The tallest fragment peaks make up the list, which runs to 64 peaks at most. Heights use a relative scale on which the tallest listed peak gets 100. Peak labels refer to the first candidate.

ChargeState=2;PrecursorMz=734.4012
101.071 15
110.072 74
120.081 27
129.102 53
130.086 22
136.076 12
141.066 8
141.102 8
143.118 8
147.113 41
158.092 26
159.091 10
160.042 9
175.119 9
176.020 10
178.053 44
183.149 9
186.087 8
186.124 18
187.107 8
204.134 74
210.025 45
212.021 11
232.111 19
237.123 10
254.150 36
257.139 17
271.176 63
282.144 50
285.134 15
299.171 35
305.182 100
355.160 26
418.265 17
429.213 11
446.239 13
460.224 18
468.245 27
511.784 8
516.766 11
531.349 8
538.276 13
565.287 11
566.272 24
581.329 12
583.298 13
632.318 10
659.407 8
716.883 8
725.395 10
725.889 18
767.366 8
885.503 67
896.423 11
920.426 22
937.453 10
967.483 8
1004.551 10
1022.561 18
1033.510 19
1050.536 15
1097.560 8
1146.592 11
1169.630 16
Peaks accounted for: y1 = 147.113, y2 = 204.134, y3 = 305.182, y4 = 418.265, y5 = 531.349, y6 = 659.407, y8 = 885.503, y9 = 1022.561, y9++ = 511.784, y10 = 1169.630, b1 = 186.087, b2 = 299.171, b3 = 446.239, b4 = 583.298, b7 = 937.453, b8 = 1050.536, y1-H2O = 129.102, y1-NH3 = 130.086, y2-H2O = 186.124, y2-NH3 = 187.107, y9-H2O = 1004.551, b2-NH3 = 282.144, b3-NH3 = 429.213, b4-H2O = 565.287, b4-NH3 = 566.272, b7-NH3 = 920.426, b7-H2O++ = 460.224, b8-NH3 = 1033.510, b8-H2O++ = 516.766, b9-NH3 = 1146.592, a1 = 158.092, a2 = 271.176, precursor-H2O++ = 725.395, precursor-NH3++ = 725.889, int. FH-CO = 257.139, int. FH = 285.134, int. PEQ = 355.160, int. PEQL = 468.245, int. PEQLI = 581.329, immonium Q = 101.071, immonium H = 110.072, immonium F = 120.081
Plausible peptides:
  (+57.02)-QLFHPEQLITGK (70%)

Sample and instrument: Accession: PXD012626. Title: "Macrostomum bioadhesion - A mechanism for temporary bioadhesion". Organism: Macrostomum lignano. Footprint, tail tissue or PNA pull-down proteins reduced (DTT), alkylated (iodoacetamide), digested with trypsin, chymotrypsin, V8, LysC or LysN, ZipTip C18 cleanup; nano-HPLC C18 column coupled to Q Exactive. Experimental condition: strain: DV1; material: adhesive footprints. The protease here was trypsin. Recorded with HCD fragmentation (instrument: Q Exactive).